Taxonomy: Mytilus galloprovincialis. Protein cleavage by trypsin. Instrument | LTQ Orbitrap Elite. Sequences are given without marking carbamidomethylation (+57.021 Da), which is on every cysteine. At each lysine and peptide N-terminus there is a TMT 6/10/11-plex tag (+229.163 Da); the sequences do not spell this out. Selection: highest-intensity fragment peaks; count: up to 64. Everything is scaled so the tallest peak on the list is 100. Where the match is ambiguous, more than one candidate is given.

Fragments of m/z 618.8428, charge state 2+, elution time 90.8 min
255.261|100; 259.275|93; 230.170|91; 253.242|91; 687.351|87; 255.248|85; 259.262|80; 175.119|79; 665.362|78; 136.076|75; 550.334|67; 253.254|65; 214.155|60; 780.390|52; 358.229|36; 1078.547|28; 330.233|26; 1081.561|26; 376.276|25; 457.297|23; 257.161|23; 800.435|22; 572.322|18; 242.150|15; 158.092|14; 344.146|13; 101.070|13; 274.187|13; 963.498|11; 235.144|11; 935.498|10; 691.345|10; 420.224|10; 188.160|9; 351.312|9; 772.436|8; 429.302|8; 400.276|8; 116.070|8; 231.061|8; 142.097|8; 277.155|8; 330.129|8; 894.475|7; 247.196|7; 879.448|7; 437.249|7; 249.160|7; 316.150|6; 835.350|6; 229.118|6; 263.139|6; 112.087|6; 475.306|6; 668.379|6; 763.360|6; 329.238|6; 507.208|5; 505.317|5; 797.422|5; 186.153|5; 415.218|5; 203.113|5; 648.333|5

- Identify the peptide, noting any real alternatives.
  QVN(deam)DLYVR
Certainty: firm, 99%

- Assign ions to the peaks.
  101.070 = imm. Q, 112.087 = imm. R-NH3, 136.076 = imm. Y, 158.092 = y1-NH3, 175.119 = y1, 229.118 = int DL, 230.170 = whole tag, 231.061 = int N(deam)D, 235.144 = int YV-CO, 249.160 = int LY-CO, 257.161 = y2-NH3, 263.139 = int YV, 274.187 = y2, 277.155 = int LY, 330.129 = int VN(deam)D, 330.233 = a1, 344.146 = int N(deam)DL, 358.229 = b1, 420.224 = y3-NH3, 429.302 = a2, 437.249 = y3, 457.297 = b2, 507.208 = int N(deam)DLY, 550.334 = y4, 572.322 = b3, 648.333 = y5-NH3, 665.362 = y5, 687.351 = b4, 763.360 = y6-NH3, 772.436 = a5, 780.390 = y6, 800.435 = b5, 935.498 = a6, 963.498 = b6